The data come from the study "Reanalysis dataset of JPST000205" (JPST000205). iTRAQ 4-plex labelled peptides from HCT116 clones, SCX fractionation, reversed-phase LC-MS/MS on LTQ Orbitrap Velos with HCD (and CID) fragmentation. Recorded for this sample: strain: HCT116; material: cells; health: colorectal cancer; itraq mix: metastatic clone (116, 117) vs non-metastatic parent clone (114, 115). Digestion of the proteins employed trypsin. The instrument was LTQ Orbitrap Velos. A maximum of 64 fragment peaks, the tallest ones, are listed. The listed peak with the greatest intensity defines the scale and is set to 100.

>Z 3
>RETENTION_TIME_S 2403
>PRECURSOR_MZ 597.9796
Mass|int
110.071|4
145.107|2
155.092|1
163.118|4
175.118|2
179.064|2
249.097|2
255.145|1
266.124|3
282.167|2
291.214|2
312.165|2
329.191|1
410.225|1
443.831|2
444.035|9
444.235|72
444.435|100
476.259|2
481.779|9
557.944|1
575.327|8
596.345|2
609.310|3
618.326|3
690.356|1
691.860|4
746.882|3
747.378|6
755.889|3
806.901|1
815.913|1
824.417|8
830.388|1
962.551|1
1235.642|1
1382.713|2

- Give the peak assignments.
  110.071 -> imm(H); 145.107 -> tag ion; 175.118 -> y1; 255.145 -> y2-NH3; 282.167 -> b1; 312.165 -> y3-NH3; 329.191 -> y3; 410.225 -> b2; 476.259 -> y4; 481.779 -> y7^2; 575.327 -> y5; 609.310 -> b8^2; 618.326 -> y10^2; 690.356 -> y6; 691.860 -> y11^2; 746.882 -> y12-H2O^2; 747.378 -> y12-NH3^2; 755.889 -> y12^2; 830.388 -> b6; 962.551 -> y7; 1235.642 -> y10; 1382.713 -> y11

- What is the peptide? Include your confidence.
  1. [iTRAQ4plex]-HQFGTDK[iTRAQ4plex]DVFGPR (99%)

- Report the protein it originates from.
  SR-related and CTD-associated factor 4 (SCAF4, O95104), residues 75 to 87.

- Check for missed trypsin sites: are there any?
  n = 1; after K7.

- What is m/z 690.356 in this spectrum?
  Ion y6 is the peak at m/z 690.356: the last 6 residues (DVFGPR), charge 1+.